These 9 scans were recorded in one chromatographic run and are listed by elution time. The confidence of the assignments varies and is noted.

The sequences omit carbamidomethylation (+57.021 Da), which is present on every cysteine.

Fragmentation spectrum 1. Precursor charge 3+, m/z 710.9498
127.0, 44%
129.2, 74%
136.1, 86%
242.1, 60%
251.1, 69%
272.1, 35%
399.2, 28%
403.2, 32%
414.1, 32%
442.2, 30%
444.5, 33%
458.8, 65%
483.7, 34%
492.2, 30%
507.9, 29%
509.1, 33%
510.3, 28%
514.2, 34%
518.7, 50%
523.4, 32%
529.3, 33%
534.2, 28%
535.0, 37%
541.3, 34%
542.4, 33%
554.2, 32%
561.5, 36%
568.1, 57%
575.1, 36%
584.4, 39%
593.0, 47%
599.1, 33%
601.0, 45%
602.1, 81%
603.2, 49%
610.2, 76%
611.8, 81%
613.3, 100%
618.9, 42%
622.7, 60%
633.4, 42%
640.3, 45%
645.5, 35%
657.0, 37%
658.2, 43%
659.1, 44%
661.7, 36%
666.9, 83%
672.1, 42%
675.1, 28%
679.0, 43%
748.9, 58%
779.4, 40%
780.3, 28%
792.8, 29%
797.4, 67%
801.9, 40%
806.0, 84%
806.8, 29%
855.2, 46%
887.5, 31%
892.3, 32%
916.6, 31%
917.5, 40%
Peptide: GSDYDYNNSTHSAEHT[Phospho]PR (confidence 70%); alternatively GSDYDYNNSTHS[Phospho]AEHTPR (confidence 25%)
Species: Saccharomyces cerevisiae
What each peak is, assuming the first:
mz,ion
272.1,y2
507.9,y8^2
602.1,y10^2
659.1,y11^2
797.4,y13^2
855.2,y14^2
779.4,y7-98
136.1,imm. Y

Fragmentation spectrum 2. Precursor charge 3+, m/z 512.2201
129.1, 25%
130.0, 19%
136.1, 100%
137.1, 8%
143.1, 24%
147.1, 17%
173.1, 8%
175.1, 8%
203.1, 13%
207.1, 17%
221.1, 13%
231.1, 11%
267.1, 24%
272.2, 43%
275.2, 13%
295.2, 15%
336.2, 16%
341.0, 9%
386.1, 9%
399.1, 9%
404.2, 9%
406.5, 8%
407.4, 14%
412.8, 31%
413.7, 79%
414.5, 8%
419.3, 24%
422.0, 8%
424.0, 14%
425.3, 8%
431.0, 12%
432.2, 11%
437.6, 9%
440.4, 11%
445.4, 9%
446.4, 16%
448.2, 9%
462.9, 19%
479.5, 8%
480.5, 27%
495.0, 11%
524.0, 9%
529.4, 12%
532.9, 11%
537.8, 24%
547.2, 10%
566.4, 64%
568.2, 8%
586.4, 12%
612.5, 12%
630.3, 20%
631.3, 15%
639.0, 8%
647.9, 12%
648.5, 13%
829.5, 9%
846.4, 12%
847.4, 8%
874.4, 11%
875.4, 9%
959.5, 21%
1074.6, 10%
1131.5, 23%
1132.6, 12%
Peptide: AAYGDIS[Phospho]DEEEKK (confidence 99%)
Mods: phosphorylation on S7
Species: Saccharomyces cerevisiae
What each peak is:
mz,ion
147.1,y1
275.2,y2
404.2,y3
529.4,y8^2
143.1,b2
437.6,b8^2
566.4,b10^2
129.1,y1-18
846.4,y7-98
959.5,y8-98
480.5,y8-98^2
1074.6,y9-98
537.8,y9-98^2
647.9,y11-98^2
1131.5,b10 or y10-98
479.5,precursor-98^3
136.1,imm. Y

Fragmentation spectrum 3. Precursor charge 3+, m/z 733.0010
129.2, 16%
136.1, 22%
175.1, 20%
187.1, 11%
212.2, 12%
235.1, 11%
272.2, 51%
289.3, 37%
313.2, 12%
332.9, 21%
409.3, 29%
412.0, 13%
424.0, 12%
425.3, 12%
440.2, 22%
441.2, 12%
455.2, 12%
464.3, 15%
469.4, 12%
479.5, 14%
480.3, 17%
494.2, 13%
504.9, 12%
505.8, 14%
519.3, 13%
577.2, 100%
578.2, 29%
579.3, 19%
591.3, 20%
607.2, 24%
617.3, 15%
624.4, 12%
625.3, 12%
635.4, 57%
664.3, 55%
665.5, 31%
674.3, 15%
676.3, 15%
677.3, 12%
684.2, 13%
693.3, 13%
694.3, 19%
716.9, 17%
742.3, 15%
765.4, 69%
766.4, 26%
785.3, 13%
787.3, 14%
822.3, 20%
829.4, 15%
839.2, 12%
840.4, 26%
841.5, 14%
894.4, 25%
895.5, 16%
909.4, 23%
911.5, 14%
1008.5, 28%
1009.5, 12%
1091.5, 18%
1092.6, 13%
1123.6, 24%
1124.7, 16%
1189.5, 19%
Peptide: TRS[Phospho]LSSQSFDNETSPAHPR (confidence 45%); alternatively TRSLS[Phospho]SQSFDNETSPAHPR (confidence 35%); alternatively T[Phospho]RSLSSQSFDNETSPAHPR (confidence 15%)
Species: Saccharomyces cerevisiae
What each peak is, assuming the first:
mz,ion
175.1,y1
272.2,y2
409.3,y3
480.3,y4
577.2,y5
289.3,y5^2
664.3,y6
332.9,y6^2
765.4,y7
894.4,y8
1008.5,y9
504.9,y9^2
1123.6,y10
787.3,y14^2
313.2,b5^2
840.4,b7
464.3,b8^2
1189.5,b10
716.9,b12^2
694.3,b6-18
742.3,b7-98
822.3,b7-18
829.4,b8-98
909.4,b8-18
1091.5,b10-98
578.2,y5 iso1
665.5,y6 iso1
766.4,y7 iso1
841.5,b7 iso1
895.5,y8 iso1
1009.5,y9 iso1
1092.6,b10-98 iso1
1124.7,y10 iso1

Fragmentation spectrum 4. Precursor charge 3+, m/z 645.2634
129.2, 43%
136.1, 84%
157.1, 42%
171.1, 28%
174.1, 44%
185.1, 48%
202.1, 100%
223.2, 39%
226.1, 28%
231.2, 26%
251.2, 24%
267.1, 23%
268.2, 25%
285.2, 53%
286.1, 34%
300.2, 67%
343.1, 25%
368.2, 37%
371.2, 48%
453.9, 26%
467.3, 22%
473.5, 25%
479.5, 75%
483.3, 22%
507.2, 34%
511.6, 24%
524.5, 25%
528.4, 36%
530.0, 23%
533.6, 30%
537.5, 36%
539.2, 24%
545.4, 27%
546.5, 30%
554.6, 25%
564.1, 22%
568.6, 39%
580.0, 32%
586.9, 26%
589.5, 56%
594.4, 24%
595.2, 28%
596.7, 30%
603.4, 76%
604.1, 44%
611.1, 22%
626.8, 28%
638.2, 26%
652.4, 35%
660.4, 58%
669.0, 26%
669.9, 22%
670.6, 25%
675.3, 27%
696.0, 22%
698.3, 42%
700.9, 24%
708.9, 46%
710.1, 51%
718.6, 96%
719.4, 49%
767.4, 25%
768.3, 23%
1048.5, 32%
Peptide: NSTPS[Phospho]DAS[Phospho]STKNTDHIV (confidence 15%); alternatively NSTPS[Phospho]DASS[Phospho]TKNTDHIV (confidence 15%); alternatively NSTPSDASS[Phospho]T[Phospho]KNTDHIV (confidence 10%); alternatively NSTPSDAS[Phospho]S[Phospho]TKNTDHIV (confidence 10%)
What each peak is, assuming the first:
mz,ion
231.2,y2
368.2,y3
483.3,y4
698.3,y6
202.1,b2
554.6,b10^2
568.6,b15^3
174.1,a2
626.8,y11^2 or b12-98^2

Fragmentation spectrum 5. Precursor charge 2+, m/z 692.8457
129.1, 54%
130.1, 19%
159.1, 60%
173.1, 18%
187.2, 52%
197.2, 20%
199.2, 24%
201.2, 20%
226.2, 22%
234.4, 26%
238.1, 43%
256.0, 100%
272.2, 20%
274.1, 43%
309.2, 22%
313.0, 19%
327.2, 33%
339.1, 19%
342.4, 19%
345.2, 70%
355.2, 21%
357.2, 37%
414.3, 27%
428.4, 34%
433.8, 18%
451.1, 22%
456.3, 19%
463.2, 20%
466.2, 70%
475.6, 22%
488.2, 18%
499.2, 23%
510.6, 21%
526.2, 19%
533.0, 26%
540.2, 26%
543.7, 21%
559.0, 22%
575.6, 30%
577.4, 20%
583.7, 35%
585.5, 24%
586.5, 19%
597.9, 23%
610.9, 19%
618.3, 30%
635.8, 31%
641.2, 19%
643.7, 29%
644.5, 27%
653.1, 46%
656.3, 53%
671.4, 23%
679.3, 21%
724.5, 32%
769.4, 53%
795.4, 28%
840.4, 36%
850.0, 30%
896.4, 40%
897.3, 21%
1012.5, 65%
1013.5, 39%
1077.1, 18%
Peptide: VSSVTAAIGSS[Phospho]PTK (confidence 90%); alternatively VSSVTAAIGS[Phospho]SPTK (confidence 5%)
Mods: phosphorylation on S11
Species: Saccharomyces cerevisiae
What each peak is, assuming the first:
mz,ion
345.2,y3
656.3,y6
769.4,y7
840.4,y8
1012.5,y10
187.2,b2
274.1,b3
129.1,y1-18
414.3,y4-98
671.4,y7-98
355.2,b4-18
456.3,b5-18
159.1,a2

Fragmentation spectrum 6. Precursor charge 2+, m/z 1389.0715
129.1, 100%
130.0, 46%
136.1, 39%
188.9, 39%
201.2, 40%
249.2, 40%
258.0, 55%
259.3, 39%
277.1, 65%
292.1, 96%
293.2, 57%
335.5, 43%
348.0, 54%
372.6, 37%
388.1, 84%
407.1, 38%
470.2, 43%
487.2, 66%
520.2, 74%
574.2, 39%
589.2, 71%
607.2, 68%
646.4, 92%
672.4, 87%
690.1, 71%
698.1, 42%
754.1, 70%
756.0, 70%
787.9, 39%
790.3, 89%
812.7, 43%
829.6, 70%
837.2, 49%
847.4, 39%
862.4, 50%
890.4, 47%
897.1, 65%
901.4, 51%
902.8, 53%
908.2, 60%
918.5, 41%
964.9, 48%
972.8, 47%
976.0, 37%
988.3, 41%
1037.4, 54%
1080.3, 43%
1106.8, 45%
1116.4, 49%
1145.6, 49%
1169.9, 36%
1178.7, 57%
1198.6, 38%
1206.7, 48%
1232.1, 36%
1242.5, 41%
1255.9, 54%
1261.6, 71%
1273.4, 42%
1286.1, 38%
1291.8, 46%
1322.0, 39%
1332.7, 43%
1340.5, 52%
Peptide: EFEYKDQDQSS[Phospho]PKVEVTS[Phospho]EDEK (confidence 65%); alternatively EFEYKDQDQSS[Phospho]PKVEVT[Phospho]SEDEK (confidence 15%)
What each peak is, assuming the first:
mz,ion
520.2,y4
277.1,b2
129.1,y1-18
589.2,y5-98
918.5,y8-98
388.1,b3-18
1037.4,b8-18
897.1,b15-98^2
249.2,a2
136.1,imm. Y

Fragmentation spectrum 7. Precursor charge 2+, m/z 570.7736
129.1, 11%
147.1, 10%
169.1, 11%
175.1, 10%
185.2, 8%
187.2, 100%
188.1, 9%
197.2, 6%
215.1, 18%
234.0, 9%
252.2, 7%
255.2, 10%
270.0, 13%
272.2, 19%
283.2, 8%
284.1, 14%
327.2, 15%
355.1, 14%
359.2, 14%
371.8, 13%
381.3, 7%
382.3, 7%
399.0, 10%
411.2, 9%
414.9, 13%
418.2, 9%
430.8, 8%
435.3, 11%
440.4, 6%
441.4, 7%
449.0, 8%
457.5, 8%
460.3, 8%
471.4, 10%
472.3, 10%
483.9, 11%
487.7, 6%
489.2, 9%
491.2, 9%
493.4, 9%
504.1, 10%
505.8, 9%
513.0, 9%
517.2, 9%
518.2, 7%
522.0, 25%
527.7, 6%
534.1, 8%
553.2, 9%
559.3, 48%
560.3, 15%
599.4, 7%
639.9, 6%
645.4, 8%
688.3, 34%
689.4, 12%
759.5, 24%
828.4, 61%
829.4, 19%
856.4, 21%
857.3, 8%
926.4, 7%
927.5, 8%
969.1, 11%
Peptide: TLS[Phospho]AESLSPR (confidence 99%)
Mods: phosphorylation on S3
Species: Saccharomyces cerevisiae
What each peak is:
mz,ion
175.1,y1
272.2,y2
359.2,y3
472.3,y4
559.3,y5
688.3,y6
926.4,y8
215.1,b2
382.3,b3
255.2,y2-17
828.4,y8-98
414.9,y8-98^2
471.4,y9-98^2
197.2,b2-18
284.1,b3-98
355.1,b4-98
187.2,a2
522.0,precursor-98^2
560.3,y5 iso1
689.4,y6 iso1
829.4,y8-98 iso1

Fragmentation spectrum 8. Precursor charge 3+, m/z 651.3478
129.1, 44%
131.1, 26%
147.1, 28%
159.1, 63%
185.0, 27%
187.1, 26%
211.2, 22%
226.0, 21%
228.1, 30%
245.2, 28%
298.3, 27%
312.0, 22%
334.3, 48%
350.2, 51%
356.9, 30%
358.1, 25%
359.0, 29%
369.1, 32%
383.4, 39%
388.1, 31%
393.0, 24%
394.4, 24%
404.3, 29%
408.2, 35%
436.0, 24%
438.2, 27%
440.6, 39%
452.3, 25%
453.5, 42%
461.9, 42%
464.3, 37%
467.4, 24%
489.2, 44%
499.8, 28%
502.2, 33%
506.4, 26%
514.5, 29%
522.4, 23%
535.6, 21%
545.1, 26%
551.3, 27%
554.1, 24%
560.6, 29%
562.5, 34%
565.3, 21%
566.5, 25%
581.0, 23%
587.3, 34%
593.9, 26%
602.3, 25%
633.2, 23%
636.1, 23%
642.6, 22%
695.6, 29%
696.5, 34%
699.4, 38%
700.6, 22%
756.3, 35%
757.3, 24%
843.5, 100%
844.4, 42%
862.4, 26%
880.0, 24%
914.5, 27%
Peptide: SSKIS[Phospho]PLSASASGPLTLQK (confidence 50%); alternatively S[Phospho]SKISPLSASASGPLTLQK (confidence 25%); alternatively SS[Phospho]KISPLSASASGPLTLQK (confidence 20%)
Species: Saccharomyces cerevisiae
What each peak is, assuming the first:
mz,ion
147.1,y1
388.1,y3
489.2,y4
245.2,y4^2
602.3,y5
699.4,y6
350.2,y6^2
756.3,y7
843.5,y8
914.5,y9
440.6,b8^2
129.1,y1-18
565.3,b5-18
862.4,b8-18
506.4,b11-98^2
700.6,y6 iso1
844.4,y8 iso1

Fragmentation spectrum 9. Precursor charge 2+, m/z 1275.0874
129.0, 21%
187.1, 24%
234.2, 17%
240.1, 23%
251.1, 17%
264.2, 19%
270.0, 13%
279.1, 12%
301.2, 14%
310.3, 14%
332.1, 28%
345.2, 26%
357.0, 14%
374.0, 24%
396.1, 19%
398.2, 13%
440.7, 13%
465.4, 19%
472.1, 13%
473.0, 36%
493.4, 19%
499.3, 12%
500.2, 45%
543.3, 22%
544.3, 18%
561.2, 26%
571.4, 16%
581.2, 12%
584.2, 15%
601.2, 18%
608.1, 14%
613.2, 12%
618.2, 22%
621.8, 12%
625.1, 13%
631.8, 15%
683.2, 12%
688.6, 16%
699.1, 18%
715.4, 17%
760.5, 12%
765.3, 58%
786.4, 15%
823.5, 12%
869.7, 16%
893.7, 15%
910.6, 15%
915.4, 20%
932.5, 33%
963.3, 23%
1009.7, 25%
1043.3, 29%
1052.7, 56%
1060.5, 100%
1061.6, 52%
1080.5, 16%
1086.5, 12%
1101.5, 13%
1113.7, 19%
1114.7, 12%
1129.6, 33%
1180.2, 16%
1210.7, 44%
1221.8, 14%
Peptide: SVSDELDTFLSQS[Phospho]PPTFQQQSK (confidence 70%); alternatively SVSDELDTFLS[Phospho]QSPPTFQQQSK (confidence 15%)
Species: Saccharomyces cerevisiae
What each peak is, assuming the first:
mz,ion
234.2,y2
618.2,y5
765.3,y6
963.3,y8
1060.5,y9
187.1,b2
129.0,y1-18
345.2,y3-17
500.2,b5-18
613.2,b6-18
1129.6,y10-98 or y19-18^2
1061.6,y9 iso1

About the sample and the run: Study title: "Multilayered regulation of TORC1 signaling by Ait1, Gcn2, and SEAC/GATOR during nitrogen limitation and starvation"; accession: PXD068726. Taxon: Saccharomyces cerevisiae. The study examines how the TORC1 regulators Ait1, Gcn2 and SEAC/GATOR tune TORC1 signalling in budding yeast as cells shift from glutamine to proline medium and then to complete nitrogen starvation. Phosphoproteomics, with total protein measured from the enrichment flow-through, is compared across mutant strains and nitrogen conditions. Cleavage enzyme: trypsin. Spectra were acquired on Orbitrap Fusion Lumos. The fragment scans are low resolution (about ±0.5 m/z).